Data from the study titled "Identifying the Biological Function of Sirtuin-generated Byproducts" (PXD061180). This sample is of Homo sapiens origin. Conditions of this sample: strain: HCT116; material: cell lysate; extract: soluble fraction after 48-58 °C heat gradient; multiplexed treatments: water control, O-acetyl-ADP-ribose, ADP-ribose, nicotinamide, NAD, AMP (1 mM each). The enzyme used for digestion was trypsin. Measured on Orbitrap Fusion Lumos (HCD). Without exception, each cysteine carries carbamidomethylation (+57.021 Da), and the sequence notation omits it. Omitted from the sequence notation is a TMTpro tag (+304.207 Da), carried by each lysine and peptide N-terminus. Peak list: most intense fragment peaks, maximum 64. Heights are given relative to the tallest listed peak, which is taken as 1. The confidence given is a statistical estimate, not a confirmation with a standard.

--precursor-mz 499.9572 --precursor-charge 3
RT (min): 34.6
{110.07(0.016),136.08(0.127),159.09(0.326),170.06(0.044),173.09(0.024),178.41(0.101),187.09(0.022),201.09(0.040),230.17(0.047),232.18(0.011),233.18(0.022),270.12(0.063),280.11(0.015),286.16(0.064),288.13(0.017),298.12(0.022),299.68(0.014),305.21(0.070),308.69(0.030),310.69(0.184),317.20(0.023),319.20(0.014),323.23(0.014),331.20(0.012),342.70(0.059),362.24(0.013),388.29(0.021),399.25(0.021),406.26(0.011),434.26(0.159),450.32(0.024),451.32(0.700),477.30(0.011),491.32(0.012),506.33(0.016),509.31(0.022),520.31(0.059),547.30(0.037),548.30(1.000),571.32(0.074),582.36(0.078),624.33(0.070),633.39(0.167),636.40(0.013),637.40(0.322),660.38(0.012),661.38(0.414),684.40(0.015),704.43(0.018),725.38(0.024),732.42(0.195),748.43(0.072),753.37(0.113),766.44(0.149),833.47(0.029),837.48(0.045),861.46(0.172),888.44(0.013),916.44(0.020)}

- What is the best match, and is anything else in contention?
  ENIAEWK, probability 0.99

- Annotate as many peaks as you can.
  451.32 -> y1, 637.40 -> y2, 319.20 -> y2^2, 766.44 -> y3, 837.48 -> y4, 434.26 -> b1, 548.30 -> b2, 661.38 -> b3, 732.42 -> b4, 861.46 -> b5, 310.69 -> y2-NH3^2, 748.43 -> y3-H2O, 406.26 -> a1, 520.31 -> a2, 633.39 -> a3, 704.43 -> a4, 833.47 -> a5, 173.09 -> AE-CO internal, 201.09 -> AE internal, 159.09 -> W immonium, 305.21 -> intact tag